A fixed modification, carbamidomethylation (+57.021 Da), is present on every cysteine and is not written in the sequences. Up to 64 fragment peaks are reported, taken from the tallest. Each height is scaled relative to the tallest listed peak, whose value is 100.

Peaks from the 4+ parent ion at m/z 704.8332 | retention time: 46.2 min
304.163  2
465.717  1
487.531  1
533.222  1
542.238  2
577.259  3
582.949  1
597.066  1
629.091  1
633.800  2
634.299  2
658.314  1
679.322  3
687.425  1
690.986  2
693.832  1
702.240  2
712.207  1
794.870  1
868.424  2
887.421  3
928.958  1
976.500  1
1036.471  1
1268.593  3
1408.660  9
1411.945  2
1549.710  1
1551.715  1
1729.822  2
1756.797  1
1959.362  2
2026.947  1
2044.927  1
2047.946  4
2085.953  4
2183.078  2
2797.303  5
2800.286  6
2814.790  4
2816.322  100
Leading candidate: STQDTVIALDALSAYWIASHTTEER + a potassium ion in place of a proton (+37.956 Da) (site open)
Estimated confidence: 0.40
Measured neutral mass: 2815.304 Da
Peak identities: {"y2+": 304.16, "y8++": 465.72, "b5+": 533.22, "y18++": 1036.47, "p++": 1408.66, "b16-NH3+": 1756.80, "b19-H2O+": 2026.95, "b19+": 2044.93, "p+": 2816.32}

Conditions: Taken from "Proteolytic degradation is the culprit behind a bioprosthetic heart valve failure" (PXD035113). Species sampled: Homo sapiens. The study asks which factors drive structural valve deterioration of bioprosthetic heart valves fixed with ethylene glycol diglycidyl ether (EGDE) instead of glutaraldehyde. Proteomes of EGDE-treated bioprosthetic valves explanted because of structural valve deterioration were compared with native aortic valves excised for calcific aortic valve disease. The proteins underwent trypsin digestion. The mass spectrometer was maXis.